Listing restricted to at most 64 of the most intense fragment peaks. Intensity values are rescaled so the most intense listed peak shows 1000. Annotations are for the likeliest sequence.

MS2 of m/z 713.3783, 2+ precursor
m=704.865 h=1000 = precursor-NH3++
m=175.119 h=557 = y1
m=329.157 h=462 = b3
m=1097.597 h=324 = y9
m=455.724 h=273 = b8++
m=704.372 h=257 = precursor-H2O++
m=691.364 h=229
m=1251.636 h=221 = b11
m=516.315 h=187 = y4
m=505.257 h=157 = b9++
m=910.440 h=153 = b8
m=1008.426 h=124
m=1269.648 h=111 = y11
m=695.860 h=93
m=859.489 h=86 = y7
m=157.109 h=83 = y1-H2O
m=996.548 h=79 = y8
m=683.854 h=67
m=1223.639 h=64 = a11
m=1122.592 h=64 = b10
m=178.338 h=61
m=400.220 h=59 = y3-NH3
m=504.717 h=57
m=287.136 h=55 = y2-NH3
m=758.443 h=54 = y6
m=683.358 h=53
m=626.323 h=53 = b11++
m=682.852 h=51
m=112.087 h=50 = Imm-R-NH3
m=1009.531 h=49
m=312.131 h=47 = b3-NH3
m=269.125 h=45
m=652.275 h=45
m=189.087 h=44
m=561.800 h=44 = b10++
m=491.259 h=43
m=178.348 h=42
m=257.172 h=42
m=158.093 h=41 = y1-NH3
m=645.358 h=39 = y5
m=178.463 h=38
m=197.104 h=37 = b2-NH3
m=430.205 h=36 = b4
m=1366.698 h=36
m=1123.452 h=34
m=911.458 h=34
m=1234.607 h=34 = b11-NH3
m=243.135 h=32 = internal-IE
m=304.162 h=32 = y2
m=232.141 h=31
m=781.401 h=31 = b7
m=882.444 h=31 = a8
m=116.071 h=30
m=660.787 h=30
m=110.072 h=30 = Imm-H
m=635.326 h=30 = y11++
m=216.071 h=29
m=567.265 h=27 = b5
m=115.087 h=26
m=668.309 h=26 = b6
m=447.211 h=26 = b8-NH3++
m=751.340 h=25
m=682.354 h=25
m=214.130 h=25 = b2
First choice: RGDTHTIEVLER
Confidence in the match: confident
Formula: C59H100N20O21
Intensity explained: 78%
Cleavages seen: 11 of 11
Species: Methanococcus maripaludis
Residues the ladder does not order: none

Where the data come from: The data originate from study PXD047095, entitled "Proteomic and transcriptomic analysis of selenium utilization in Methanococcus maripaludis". Organism: Methanococcus maripaludis. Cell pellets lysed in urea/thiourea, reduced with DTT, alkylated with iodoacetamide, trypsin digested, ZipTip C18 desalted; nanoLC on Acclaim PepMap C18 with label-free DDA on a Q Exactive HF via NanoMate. Conditions of this sample: strain: JJ (DSM 2067); genome: CP026606; material: cells; medium: McSe medium. Proteolytic enzyme: trypsin. Fragmentation mode: HCD.